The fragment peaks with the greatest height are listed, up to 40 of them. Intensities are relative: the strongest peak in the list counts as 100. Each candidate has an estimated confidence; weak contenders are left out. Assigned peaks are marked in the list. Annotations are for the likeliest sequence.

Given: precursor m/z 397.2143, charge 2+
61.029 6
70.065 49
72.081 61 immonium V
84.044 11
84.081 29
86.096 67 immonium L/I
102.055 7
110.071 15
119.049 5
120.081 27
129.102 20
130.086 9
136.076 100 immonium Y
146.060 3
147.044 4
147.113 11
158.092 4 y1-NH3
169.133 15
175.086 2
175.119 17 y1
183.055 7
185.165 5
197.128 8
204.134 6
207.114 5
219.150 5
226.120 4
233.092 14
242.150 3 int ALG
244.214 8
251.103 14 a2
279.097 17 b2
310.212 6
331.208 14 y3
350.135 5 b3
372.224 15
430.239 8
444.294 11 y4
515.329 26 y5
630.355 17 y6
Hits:
* YDALGVR, high, 99%
PTMs: none
Formula: C35H56N10O11
Matched intensity: 54%
Bonds covered: 5 of 6
Precursor neutral mass: 792.414 Da

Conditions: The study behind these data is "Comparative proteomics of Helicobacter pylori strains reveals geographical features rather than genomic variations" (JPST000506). Conditions of this sample: organism: Helicobacter pylori. Proteins were digested with trypsin.